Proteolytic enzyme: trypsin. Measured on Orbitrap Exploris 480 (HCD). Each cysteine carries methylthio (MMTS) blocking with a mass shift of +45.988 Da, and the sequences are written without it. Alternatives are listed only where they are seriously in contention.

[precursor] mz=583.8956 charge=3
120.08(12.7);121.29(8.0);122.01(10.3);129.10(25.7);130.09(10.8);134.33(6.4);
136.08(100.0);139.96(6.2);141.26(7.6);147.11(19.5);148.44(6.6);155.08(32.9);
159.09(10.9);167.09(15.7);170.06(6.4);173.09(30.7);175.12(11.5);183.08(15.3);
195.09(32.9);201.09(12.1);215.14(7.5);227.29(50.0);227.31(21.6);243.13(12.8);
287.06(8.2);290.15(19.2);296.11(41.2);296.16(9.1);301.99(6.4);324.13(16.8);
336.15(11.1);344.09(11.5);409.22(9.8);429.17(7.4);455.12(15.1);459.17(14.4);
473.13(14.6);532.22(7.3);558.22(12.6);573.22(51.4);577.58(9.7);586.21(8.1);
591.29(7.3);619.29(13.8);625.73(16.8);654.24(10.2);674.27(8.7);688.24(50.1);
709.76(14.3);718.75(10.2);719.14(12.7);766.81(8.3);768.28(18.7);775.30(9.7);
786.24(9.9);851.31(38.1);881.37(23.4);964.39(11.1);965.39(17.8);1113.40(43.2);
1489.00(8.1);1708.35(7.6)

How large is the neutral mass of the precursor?
That works out to 1748.665 Da: (m/z − 1.00728) × 3.

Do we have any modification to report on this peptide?
The answer is no.

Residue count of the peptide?
Residues: 15.

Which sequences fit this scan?
EALEGHCIYDGGYCK - very high, 99%

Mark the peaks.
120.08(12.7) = n/a;121.29(8.0) = n/a;122.01(10.3) = n/a;129.10(25.7) = y1-H2O;130.09(10.8) = y1-NH3;134.33(6.4) = n/a;
136.08(100.0) = Y immonium;139.96(6.2) = n/a;141.26(7.6) = n/a;147.11(19.5) = y1;148.44(6.6) = n/a;155.08(32.9) = n/a;
159.09(10.9) = n/a;167.09(15.7) = internal GH-CO;170.06(6.4) = n/a;173.09(30.7) = a2;175.12(11.5) = n/a;183.08(15.3) = b2-H2O;
195.09(32.9) = internal GH;201.09(12.1) = b2;215.14(7.5) = internal LE-CO;227.29(50.0) = n/a;227.31(21.6) = n/a;243.13(12.8) = internal LE;
287.06(8.2) = internal HC;290.15(19.2) = n/a;296.11(41.2) = y2;296.16(9.1) = b3-H2O;301.99(6.4) = n/a;324.13(16.8) = internal EGH;
336.15(11.1) = n/a;344.09(11.5) = internal GHC;409.22(9.8) = n/a;429.17(7.4) = n/a;455.12(15.1) = n/a;459.17(14.4) = y3;
473.13(14.6) = internal EGHC;532.22(7.3) = n/a;558.22(12.6) = n/a;573.22(51.4) = y5;577.58(9.7) = n/a;586.21(8.1) = n/a;
591.29(7.3) = n/a;619.29(13.8) = b6-H2O;625.73(16.8) = y10^2;654.24(10.2) = y11^2;674.27(8.7) = n/a;688.24(50.1) = y6;
709.76(14.3) = y12-H2O^2;718.75(10.2) = y12^2;719.14(12.7) = n/a;766.81(8.3) = n/a;768.28(18.7) = b7-H2O;775.30(9.7) = y13^2;
786.24(9.9) = n/a;851.31(38.1) = y7;881.37(23.4) = b8-H2O;964.39(11.1) = y8;965.39(17.8) = n/a;1113.40(43.2) = y9;
1489.00(8.1) = n/a;1708.35(7.6) = n/a

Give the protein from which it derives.
Polypyrimidine tract-binding protein homolog 1 (PTB, Q9MAC5), residues 300 to 314; number of other genes with the same peptide: 2.

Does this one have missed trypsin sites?
The peptide contains none.